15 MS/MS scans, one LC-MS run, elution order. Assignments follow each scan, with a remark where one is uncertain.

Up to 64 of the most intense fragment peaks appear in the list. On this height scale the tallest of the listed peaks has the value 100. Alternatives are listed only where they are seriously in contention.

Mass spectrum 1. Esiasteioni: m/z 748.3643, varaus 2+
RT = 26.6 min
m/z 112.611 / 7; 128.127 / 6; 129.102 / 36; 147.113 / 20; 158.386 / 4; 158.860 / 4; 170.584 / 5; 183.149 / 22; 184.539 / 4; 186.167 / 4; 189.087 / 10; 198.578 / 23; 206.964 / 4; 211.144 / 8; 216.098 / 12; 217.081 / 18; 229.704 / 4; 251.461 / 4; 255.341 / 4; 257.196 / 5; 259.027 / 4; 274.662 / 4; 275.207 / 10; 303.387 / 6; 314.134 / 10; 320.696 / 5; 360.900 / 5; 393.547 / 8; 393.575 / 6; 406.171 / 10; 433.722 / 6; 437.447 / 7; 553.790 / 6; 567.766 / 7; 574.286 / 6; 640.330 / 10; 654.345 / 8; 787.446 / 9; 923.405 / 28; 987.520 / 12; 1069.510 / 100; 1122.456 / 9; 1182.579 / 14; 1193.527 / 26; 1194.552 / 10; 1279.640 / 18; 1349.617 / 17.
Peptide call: SEPLPTDDSSAVKK, carrying a sodium ion in place of a proton (+21.982 Da) at an undetermined site (low)
Interpreted peaks: 147.11 [y1] | 275.21 [y2] | 1069.51 [y10] | 1279.64 [y12] | 640.33 [y12^2] | 217.08 [b2] | 314.13 [b3] | 1122.46 [b11] | 1349.62 [b13] | 129.10 [y1-18] | 257.20 [y2-18] | 189.09 [a2] | 183.15 [PL-28 internal] | 211.14 [PL internal]

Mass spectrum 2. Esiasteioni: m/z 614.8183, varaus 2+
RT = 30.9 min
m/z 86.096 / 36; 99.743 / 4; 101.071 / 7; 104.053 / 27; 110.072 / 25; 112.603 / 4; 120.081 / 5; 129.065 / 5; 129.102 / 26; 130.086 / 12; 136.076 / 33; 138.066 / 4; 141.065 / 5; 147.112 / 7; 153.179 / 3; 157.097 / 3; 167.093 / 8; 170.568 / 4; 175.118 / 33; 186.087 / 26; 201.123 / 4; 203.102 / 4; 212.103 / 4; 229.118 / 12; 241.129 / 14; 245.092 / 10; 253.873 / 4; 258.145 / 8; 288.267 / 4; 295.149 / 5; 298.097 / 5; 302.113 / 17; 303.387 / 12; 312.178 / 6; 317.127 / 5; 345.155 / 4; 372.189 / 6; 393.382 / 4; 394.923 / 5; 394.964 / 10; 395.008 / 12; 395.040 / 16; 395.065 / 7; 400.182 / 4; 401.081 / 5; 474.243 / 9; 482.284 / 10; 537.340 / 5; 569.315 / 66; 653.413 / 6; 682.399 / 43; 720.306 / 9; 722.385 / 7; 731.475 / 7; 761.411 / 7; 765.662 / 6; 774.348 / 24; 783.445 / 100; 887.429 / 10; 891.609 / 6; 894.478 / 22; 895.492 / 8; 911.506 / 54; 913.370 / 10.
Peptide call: GGAMQTISAVHR as its M+1 isotope (very high)
Interpreted peaks: 175.12 [y1] | 312.18 [y2] | 482.28 [y4] | 569.32 [y5] | 682.40 [y6] | 783.45 [y7] | 911.51 [y8] | 186.09 [b3] | 317.13 [b4] | 295.15 [y2-17] | 894.48 [y8-17] | 129.07 [GA internal] | 201.12 [IS internal] | 258.15 [SAV internal] | 86.10 [imm(L/I)] | 101.07 [imm(Q)] | 104.05 [imm(M)] | 110.07 [imm(H)]

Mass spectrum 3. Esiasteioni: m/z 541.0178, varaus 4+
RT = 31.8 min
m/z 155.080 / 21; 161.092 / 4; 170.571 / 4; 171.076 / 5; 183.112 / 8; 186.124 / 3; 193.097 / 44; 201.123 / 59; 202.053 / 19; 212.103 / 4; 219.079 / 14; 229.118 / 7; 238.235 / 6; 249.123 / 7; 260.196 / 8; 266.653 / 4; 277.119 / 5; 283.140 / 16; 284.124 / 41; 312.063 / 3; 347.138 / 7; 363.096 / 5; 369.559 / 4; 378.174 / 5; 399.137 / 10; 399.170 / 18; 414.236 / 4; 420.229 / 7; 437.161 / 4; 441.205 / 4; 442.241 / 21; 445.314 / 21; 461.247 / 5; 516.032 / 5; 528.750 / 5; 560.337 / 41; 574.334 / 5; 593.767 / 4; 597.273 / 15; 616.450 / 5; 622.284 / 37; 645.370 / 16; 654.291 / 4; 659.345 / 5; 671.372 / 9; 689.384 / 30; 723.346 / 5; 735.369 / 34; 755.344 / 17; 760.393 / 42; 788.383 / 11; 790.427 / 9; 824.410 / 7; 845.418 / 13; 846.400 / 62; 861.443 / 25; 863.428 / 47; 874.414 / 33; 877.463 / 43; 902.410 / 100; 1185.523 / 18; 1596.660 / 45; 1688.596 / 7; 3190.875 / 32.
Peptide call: RDSTHGTFPGEVSTEN[Deamidated]GKLK (very high)
Interpreted peaks: 260.20 [y2] | 445.31 [y4] | 560.34 [y5] | 689.38 [y6] | 790.43 [y7] | 877.46 [y8] | 597.27 [b5] | 654.29 [b6] | 755.34 [b7] | 378.17 [b7^2] | 902.41 [b8] | 528.75 [b10^2] | 1185.52 [b11] | 671.37 [y6-18] | 874.41 [a8] | 284.12 [PGE internal] | 414.24 [N[Deamidated]GKL internal]

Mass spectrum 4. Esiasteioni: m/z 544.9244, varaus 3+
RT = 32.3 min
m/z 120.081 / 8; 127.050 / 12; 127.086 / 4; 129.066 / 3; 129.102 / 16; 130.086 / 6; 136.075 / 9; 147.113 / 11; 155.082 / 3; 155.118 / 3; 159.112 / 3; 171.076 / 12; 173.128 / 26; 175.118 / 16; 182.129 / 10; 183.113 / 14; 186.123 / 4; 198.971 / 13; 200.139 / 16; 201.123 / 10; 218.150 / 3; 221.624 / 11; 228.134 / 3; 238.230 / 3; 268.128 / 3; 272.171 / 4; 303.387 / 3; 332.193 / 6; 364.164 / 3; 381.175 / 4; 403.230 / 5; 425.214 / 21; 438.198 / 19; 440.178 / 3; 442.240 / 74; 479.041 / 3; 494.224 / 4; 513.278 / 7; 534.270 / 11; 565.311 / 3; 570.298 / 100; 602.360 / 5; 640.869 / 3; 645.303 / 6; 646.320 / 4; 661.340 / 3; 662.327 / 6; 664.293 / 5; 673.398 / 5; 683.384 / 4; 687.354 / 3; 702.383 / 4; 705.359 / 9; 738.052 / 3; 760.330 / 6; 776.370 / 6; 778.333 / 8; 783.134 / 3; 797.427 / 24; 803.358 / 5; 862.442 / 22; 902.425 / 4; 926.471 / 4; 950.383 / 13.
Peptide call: GDP[Oxidation]GPP[Oxidation]GPEGGIGAP[Oxidation]GPR (low)
Interpreted peaks: 175.12 [y1] | 272.17 [y2] | 442.24 [y4] | 221.62 [y4^2] | 513.28 [y5] | 570.30 [y6] | 683.38 [y7] | 797.43 [y9] | 926.47 [y10] | 440.18 [b5] | 950.38 [b11] | 425.21 [y4-17] | 127.09 [GP-28 internal] | 129.07 [GA internal] | 155.08 [GP internal] | 171.08 [P[Oxidation]G internal] | 228.13 [GGI internal] | 268.13 [P[Oxidation]GP internal] | 381.18 [P[Oxidation]GPP[Oxidation] internal] | 438.20 [P[Oxidation]GPP[Oxidation]G internal] | 494.22 [PP[Oxidation]GPE internal]

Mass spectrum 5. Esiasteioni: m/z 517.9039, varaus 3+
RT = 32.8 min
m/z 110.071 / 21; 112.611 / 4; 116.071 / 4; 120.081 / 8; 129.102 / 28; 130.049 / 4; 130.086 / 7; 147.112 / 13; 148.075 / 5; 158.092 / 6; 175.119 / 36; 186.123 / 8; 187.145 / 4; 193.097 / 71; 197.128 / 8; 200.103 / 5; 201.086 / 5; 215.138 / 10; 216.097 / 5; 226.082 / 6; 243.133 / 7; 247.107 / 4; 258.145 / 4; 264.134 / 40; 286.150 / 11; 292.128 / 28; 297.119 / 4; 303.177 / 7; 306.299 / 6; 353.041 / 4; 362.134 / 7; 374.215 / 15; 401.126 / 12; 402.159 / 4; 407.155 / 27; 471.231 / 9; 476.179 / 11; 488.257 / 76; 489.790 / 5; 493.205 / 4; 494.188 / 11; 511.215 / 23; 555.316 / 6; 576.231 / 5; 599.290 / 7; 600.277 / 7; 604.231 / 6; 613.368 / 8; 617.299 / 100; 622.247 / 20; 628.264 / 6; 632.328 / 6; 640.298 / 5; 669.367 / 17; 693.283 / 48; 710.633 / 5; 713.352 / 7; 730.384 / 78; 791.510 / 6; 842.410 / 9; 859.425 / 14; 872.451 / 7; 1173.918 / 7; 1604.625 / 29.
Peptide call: [Carbamidomethyl]-YADSQAELENAQR (moderate)
Interpreted peaks: 175.12 [y1] | 303.18 [y2] | 374.22 [y3] | 488.26 [y4] | 617.30 [y5] | 730.38 [y6] | 859.43 [y7] | 292.13 [b2] | 407.16 [b3] | 494.19 [b4] | 622.25 [b5] | 693.28 [b6] | 158.09 [y1-17] | 286.15 [y2-17] | 471.23 [y4-17] | 599.29 [y5-18] | 600.28 [y5-17] | 713.35 [y6-17] | 476.18 [b4-18] | 604.23 [b5-18] | 193.10 [a1] | 264.13 [a2] | 200.10 [QA internal] | 201.09 [AE internal] | 215.14 [EL-28 internal] | 216.10 [SQ internal] | 243.13 [EL internal] | 402.16 [ADSQ internal]

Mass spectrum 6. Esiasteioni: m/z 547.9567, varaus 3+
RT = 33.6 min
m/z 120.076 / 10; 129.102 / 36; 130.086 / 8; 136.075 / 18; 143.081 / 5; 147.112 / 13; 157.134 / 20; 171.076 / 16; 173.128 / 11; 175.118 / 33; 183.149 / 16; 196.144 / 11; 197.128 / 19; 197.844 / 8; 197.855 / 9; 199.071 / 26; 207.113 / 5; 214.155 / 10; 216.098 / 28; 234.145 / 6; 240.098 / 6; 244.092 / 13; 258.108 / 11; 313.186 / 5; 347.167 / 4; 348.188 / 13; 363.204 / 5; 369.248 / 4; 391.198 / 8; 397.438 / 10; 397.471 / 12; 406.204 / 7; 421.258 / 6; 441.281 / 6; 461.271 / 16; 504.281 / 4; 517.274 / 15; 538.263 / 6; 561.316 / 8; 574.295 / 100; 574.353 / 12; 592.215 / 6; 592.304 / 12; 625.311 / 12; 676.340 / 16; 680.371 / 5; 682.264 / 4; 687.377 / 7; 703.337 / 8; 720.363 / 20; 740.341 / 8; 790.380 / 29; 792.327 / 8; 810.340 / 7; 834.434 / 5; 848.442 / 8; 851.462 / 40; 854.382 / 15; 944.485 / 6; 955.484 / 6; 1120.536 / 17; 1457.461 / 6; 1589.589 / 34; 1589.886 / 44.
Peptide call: GKVGVP[Oxidation]GSP[Oxidation]GSIGGIGDR (low)
Interpreted peaks: 175.12 [y1] | 347.17 [y3] | 517.27 [y5] | 574.30 [y6] | 687.38 [y7] | 944.49 [y10] | 441.28 [b5] | 955.48 [b11] | 720.36 [y16-17^2] | 680.37 [b8-18] | 240.10 [P[Oxidation]GS-18 internal] | 258.11 [P[Oxidation]GS internal]

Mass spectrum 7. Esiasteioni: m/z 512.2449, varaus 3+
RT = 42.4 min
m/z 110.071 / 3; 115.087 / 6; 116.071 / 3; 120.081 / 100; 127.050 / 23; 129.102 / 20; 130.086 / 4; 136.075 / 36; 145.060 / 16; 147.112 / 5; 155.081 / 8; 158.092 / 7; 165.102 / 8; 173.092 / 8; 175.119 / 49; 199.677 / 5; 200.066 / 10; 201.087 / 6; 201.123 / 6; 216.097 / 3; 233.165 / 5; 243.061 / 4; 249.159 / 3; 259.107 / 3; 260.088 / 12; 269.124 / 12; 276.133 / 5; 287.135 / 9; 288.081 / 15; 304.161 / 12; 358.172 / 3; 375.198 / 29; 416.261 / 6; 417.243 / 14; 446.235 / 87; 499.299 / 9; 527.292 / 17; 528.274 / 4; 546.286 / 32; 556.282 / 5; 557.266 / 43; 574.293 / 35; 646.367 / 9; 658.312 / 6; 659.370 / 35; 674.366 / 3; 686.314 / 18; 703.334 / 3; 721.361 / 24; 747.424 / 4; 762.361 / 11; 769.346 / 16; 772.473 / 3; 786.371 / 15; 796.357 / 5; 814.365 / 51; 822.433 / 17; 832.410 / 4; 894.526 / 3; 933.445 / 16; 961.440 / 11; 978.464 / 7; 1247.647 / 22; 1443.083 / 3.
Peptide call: [Carbamidomethyl]-DDLREQFQAAER (moderate)
Interpreted peaks: 175.12 [y1] | 304.16 [y2] | 375.20 [y3] | 446.24 [y4] | 574.29 [y5] | 721.36 [y6] | 978.46 [y8] | 1247.65 [y10] | 288.08 [b2] | 557.27 [b4] | 686.31 [b5] | 814.37 [b6] | 961.44 [b7] | 158.09 [y1-17] | 287.14 [y2-17] | 358.17 [y3-17] | 556.28 [y5-18] | 796.36 [b6-18] | 145.06 [a1] | 260.09 [a2] | 658.31 [a5] | 786.37 [a6] | 933.45 [a7] | 173.09 [AE-28 internal] | 201.09 [AE internal] | 276.13 [QF internal] | 527.29 [LREQ internal] | 120.08 [imm(F)]

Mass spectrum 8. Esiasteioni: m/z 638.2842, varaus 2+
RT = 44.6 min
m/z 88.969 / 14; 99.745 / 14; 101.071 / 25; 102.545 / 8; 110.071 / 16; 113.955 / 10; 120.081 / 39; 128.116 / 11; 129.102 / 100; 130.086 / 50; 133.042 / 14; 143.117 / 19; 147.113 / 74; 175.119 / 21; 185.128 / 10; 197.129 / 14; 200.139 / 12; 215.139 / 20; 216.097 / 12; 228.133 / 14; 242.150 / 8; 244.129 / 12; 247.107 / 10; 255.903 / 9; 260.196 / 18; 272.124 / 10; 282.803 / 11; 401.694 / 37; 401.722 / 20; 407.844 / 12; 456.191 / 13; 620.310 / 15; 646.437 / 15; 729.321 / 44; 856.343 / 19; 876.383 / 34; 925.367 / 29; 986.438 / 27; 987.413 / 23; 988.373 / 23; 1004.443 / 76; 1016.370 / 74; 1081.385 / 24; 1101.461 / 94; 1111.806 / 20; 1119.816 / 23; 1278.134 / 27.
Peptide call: DGVQFTEGC[Carbamidomethyl]IK + a sodium ion in place of a proton (+21.982 Da) (site open) (high)
Interpreted peaks: 147.11 [y1] | 260.20 [y2] | 729.32 [y6] | 876.38 [y7] | 1004.44 [y8] | 272.12 [b3] | 856.34 [b8] | 1016.37 [b9] | 129.10 [y1-18] | 130.09 [y1-17] | 986.44 [y8-18] | 987.41 [y8-17] | 244.13 [a3] | 988.37 [a9] | 200.14 [VQ-28 internal] | 228.13 [VQ internal] | 101.07 [imm(Q)] | 120.08 [imm(F)] | 133.04 [imm(C(cam))]

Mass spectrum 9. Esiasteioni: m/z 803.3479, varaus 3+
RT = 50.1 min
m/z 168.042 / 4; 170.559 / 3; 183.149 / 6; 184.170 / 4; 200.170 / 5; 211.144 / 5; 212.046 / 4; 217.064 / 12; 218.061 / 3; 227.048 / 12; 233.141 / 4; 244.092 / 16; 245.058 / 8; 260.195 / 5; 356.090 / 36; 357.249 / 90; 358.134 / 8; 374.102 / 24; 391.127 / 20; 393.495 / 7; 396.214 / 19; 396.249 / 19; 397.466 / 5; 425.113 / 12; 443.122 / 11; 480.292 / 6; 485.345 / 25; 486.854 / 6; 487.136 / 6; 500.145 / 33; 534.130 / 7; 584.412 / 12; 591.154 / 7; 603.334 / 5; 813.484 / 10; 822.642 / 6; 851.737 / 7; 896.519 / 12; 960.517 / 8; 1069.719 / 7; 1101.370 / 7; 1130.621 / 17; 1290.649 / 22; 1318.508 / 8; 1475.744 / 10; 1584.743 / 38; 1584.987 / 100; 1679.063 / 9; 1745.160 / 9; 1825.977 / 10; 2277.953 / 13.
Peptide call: C[Pyro-carbamidomethyl]TEC[Carbamidomethyl]GVNENAC[Carbamidomethyl]GLM[Oxidation]NDVKPLK (moderate)
Interpreted peaks: 260.20 [y2] | 357.25 [y3] | 485.35 [y4] | 584.41 [y5] | 813.48 [y7] | 960.52 [y8] | 1130.62 [y10] | 1290.65 [y11] | 1475.74 [y13] | 245.06 [b2] | 374.10 [b3] | 534.13 [b4] | 591.15 [b5] | 896.52 [y8-64] | 227.05 [b2-18] | 356.09 [b3-18] | 1101.37 [b10-17] | 217.06 [a2] | 183.15 [PL-28 internal] | 211.14 [PL internal] | 218.06 [C[Carbamidomethyl]G internal] | 244.09 [NE internal] | 358.13 [NEN internal] | 391.13 [TEC[Carbamidomethyl] internal]

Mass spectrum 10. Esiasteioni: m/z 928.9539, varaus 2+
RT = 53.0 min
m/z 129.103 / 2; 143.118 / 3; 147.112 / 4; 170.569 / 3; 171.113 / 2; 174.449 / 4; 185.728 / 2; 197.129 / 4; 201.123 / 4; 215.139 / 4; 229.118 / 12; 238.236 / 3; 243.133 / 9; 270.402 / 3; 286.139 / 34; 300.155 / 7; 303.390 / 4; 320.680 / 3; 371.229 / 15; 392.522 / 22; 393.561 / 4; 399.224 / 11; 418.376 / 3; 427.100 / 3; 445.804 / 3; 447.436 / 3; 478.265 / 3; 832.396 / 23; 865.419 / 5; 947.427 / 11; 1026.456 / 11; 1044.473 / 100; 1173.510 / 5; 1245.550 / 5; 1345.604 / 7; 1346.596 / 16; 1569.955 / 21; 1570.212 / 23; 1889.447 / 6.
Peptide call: VEGIITAEPN[Deamidated]GGWQGEAK (very high)
Interpreted peaks: 147.11 [y1] | 832.40 [y8] | 947.43 [y9] | 1044.47 [y10] | 1173.51 [y11] | 1345.60 [y13] | 229.12 [b2] | 286.14 [b3] | 399.22 [b4] | 129.10 [y1-18] | 1026.46 [y10-18] | 201.12 [a2] | 371.23 [a4] | 143.12 [GI-28 internal] | 171.11 [GI internal] | 197.13 [IT-18 internal] | 215.14 [IT internal] | 300.16 [EGI internal]

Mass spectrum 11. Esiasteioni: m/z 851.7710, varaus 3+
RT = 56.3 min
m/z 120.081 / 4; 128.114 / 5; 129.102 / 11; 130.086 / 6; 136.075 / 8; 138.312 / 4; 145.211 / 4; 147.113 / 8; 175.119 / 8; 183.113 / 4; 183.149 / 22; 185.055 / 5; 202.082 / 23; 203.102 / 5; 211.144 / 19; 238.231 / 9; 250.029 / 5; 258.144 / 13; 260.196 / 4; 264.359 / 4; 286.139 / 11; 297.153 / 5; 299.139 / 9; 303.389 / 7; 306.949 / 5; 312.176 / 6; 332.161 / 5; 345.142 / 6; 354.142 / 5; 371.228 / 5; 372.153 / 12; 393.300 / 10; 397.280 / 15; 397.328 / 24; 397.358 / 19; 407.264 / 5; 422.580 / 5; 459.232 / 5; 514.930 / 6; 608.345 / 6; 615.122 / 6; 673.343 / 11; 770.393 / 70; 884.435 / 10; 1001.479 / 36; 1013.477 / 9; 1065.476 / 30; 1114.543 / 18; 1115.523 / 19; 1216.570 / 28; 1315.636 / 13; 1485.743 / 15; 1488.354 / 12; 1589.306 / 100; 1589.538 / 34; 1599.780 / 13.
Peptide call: unidentified

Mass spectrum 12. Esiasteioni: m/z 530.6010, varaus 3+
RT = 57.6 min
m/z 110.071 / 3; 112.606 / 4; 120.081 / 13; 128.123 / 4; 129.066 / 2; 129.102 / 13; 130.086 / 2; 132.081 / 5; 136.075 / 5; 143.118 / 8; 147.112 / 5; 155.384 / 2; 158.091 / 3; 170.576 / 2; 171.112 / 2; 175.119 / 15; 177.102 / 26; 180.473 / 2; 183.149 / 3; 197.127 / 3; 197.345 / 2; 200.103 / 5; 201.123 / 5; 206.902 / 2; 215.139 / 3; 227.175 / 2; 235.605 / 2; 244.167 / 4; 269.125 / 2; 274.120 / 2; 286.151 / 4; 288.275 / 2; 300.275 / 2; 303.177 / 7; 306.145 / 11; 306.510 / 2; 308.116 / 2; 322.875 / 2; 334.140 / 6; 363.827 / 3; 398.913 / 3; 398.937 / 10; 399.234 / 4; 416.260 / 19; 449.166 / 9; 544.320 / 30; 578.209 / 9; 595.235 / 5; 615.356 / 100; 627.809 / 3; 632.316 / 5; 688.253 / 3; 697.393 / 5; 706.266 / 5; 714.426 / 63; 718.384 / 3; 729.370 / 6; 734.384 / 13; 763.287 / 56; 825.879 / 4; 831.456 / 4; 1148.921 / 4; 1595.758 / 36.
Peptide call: [Carbamidomethyl]-FEDEQGLVAQLQR (moderate)
Interpreted peaks: 175.12 [y1] | 303.18 [y2] | 416.26 [y3] | 544.32 [y4] | 615.36 [y5] | 714.43 [y6] | 334.14 [b2] | 449.17 [b3] | 578.21 [b4] | 706.27 [b5] | 763.29 [b6] | 158.09 [y1-17] | 286.15 [y2-17] | 399.23 [y3-17] | 697.39 [y6-17] | 688.25 [b5-18] | 177.10 [a1] | 306.15 [a2] | 143.12 [GL-28 internal] | 171.11 [GL internal] | 200.10 [AQ internal] | 120.08 [imm(F)]

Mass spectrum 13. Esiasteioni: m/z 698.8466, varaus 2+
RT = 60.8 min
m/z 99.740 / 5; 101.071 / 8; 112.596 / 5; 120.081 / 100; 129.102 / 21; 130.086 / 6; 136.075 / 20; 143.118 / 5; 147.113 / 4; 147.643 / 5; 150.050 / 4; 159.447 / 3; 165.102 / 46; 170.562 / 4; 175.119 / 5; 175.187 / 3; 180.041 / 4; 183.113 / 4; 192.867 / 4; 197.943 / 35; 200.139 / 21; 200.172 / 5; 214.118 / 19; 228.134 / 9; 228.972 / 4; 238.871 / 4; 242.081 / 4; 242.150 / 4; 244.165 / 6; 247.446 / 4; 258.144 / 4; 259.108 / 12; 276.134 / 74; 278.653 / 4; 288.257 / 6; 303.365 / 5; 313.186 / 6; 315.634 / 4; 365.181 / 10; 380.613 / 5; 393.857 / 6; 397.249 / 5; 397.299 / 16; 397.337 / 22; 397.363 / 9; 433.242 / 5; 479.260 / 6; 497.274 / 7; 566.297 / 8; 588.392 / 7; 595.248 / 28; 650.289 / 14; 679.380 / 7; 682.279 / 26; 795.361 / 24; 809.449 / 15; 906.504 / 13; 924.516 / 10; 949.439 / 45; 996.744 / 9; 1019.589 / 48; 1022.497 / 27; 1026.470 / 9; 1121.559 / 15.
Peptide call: FQVNLISPSS[Phospho]PK (high); alternatively FQVNLISPS[Phospho]SPK (very low)
The doubt is over which residue is modified.
Interpreted peaks (first sequence): 147.11 [y1] | 244.17 [y2] | 595.25 [y5] | 682.28 [y6] | 795.36 [y7] | 1022.50 [y9] | 1121.56 [y10] | 276.13 [b2] | 129.10 [y1-18] | 130.09 [y1-17] | 313.19 [y3-98] | 497.27 [y5-98] | 924.52 [y9-98] | 259.11 [b2-17] | 101.07 [imm(Q)] | 120.08 [imm(F)]

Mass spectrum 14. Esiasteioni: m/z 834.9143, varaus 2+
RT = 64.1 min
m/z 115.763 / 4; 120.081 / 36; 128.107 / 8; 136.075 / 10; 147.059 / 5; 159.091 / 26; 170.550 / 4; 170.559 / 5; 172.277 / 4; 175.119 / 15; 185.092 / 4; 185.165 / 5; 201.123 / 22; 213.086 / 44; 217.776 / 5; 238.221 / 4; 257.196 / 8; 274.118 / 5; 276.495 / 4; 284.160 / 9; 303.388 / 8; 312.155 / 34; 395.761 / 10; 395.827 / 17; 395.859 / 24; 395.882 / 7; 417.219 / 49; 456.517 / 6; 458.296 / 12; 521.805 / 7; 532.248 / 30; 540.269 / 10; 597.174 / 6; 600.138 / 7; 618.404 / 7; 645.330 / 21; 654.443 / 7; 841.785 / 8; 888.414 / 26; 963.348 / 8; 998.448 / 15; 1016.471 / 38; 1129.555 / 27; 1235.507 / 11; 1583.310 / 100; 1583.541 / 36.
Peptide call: DLPDVIQNELN[Deamidated]NQR (very high)
Interpreted peaks: 175.12 [y1] | 417.22 [y3] | 532.25 [y4] | 645.33 [y5] | 888.41 [y7] | 1016.47 [y8] | 1129.56 [y9] | 540.27 [b5] | 201.12 [a2] | 312.16 [PDV internal]

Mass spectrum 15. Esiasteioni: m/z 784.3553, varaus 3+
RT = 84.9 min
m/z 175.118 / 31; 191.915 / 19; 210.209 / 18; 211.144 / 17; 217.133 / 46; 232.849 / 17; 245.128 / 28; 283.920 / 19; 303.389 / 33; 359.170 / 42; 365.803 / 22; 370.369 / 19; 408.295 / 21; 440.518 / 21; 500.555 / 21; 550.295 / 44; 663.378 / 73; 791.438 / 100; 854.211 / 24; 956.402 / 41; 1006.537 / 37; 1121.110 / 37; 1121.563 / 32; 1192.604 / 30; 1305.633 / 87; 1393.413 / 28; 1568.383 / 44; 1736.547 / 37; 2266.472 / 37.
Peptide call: DDN[Deamidated]GNWVPFNADDVQLEFVR (very low); alternatively DDNGNWVPFNADDVQ[Deamidated]LEFVR (very low); alternatively DDNGN[Deamidated]WVPFNADDVQLEFVR (very low)
The doubt is over which residue is modified.
Interpreted peaks (first sequence): 175.12 [y1] | 550.30 [y4] | 663.38 [y5] | 791.44 [y6] | 1305.63 [y11] | 359.17 [PFN internal]

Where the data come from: The sample is from Schistosoma mansoni. Proteins were subjected to digestion with trypsin. The mass spectrometer was Q Exactive HF.